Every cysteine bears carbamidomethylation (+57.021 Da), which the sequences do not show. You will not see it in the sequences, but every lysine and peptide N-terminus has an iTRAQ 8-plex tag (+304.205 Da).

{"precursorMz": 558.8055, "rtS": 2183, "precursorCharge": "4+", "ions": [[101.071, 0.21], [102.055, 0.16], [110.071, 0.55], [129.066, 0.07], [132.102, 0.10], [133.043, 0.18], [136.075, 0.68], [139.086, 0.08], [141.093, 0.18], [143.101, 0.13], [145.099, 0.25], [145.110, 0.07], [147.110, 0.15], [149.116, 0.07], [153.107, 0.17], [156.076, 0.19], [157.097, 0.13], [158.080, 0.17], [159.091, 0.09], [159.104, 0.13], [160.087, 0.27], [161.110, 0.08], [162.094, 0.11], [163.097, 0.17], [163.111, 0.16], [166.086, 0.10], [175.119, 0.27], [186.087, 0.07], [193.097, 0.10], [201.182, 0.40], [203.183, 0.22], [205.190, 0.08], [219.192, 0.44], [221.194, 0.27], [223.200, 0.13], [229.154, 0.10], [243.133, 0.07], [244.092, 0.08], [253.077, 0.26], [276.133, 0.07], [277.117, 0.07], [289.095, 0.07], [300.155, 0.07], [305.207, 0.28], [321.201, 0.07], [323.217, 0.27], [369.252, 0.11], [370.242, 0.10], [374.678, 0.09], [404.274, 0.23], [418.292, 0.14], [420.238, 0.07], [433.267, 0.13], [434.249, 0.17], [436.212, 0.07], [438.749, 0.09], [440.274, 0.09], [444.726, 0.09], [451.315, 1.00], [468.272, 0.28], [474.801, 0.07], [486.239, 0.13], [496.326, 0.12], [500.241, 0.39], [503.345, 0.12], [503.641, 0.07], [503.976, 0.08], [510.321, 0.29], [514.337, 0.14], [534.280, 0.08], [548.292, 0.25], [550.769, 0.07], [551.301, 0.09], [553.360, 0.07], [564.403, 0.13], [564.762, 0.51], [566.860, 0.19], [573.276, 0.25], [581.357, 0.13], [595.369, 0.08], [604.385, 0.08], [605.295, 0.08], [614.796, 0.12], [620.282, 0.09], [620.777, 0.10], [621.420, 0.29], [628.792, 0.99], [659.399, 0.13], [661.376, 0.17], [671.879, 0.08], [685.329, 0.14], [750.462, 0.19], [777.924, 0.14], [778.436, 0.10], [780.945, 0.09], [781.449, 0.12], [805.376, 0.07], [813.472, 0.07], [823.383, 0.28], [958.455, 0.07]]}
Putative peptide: QHEDGQEQILEGLK [0.99]
Modifications: only the fixed ones | Mass error: -3.5 ppm | Explained intensity: 28% | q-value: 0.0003 | Protein match: CHK kinase-like domain-containing protein (C7M84_014051, A0A3R7MR80) | Order taken from the database: H2-G5
Peak labels:
m/z 101.071: immonium Q
m/z 102.055: immonium E
m/z 110.071: immonium H
m/z 300.155: internal LEG
m/z 433.267: b(1)
m/z 436.212: b(5)++
m/z 451.315: y(1)
m/z 500.241: b(6)++
m/z 564.403: y(2)
m/z 564.762: b(7)++
m/z 620.282: b(8)-NH3++
m/z 621.420: y(3)
m/z 628.792: b(8)++
m/z 685.329: b(9)++
m/z 750.462: y(4)

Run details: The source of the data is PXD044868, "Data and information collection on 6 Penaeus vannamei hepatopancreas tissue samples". organism=Penaeus vannamei. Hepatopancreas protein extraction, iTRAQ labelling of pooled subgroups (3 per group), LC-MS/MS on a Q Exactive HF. Sample conditions: material: hepatopancreas; treatment: white spot syndrome virus infection; time: 12 h post infection. Proteolysis was carried out with trypsin. For these measurements the instrument was Q Exactive HF.